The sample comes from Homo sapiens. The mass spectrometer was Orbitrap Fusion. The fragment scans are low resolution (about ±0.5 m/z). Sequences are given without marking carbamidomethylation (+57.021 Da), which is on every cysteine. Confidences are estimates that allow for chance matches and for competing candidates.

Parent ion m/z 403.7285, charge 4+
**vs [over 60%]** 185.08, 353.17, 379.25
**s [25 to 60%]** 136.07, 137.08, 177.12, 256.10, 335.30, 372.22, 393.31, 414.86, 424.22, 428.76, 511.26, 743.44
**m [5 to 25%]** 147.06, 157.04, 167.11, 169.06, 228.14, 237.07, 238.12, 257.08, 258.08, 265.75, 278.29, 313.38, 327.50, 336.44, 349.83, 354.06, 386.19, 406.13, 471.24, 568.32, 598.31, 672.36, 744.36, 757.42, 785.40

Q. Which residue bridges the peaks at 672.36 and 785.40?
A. The gap equals 113.04 and corresponds to leucine or isoleucine (L/I), which has a residue mass of 113.08.

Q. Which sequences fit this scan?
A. R(+10)K(+8)PASGGLAASSSAPAR(+10)
Match confidence: near certain, 99%
Close rivals: none

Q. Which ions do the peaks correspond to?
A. 167.11 (y1-H2O), 177.12 (y3++), 185.08 (y1), 256.10 (y2), 353.17 (y3), 354.06 (y3 iso1), 372.22 (a3), 393.31 (b8++), 424.22 (y4), 428.76 (b9++), 471.24 (b4), 511.26 (y5), 598.31 (y6), 672.36 (b7), 785.40 (b8)

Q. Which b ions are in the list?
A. b4, b7, b8 and b9.

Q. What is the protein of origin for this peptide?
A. DNA mismatch repair protein Msh3 (MSH3, P20585), residues 4 to 20.